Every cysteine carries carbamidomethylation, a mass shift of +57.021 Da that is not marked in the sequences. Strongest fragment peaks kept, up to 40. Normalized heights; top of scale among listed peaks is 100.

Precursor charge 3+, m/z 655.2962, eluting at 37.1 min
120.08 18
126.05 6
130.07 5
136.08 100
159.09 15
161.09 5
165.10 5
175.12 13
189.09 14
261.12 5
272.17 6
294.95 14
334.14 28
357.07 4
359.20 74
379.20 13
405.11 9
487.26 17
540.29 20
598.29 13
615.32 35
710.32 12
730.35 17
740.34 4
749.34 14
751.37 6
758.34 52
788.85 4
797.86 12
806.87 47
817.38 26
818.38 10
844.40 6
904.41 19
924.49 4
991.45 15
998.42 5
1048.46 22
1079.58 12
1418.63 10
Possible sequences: {"STYPPPSWGSSSDQQPSR": 0.99}
Modifications: none | Elemental formula: C84H122N24O31 | Cleavages seen: 13 of 17 | Order not shown by the fragments: S1-T2, P6-S7, S12-D13, P16-S17
What each peak is: imm(Y) (136.08); imm(W) (159.09); a2 (161.09); y1 (175.12); b2 (189.09); YP internal (261.12); b3-H2O (334.14); y3 (359.20); PPPS internal (379.20); y4 (487.26); y5-NH3 (598.29); y5 (615.32); b7 (730.35); y14-H2O++ (749.34); y14++ (758.34); y15-H2O++ (797.86); y15++ (806.87); y7 (817.38); y8 (904.41); y9 (991.45); y10 (1048.46); y13 (1418.63)

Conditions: Sampled organism(s): Homo sapiens. The fragmentation method was HCD.